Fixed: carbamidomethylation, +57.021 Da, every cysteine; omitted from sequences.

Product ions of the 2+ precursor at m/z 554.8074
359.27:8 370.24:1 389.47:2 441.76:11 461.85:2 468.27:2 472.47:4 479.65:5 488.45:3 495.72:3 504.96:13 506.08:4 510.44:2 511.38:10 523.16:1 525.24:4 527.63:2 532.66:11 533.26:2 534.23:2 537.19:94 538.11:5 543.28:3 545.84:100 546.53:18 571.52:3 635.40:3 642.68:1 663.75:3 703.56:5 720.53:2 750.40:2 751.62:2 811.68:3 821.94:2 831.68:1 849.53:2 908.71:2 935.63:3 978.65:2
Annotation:
y3 389.47
y4 488.45
y5 635.40
b6 720.53
b6-NH3 703.56
p-H2O(2+) 545.84
Candidate: QMLTFVEIK (0.35)

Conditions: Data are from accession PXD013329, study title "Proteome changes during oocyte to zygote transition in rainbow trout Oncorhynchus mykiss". The biological material was derived from Oncorhynchus mykiss. The study measures proteome changes in rainbow trout eggs across the oocyte-to-zygote transition using label-free quantification. Eggs from six females were sampled unfertilized and at 50 min, 200 min and 15 h after fertilization. Conditions of this sample: material: egg; extract: 1% SDS lysate, in-gel trypsin digest. Peptides were produced with trypsin as the protease. Acquired on LTQ Orbitrap Elite with CID. Fragment m/z values are accurate only to about 0.5.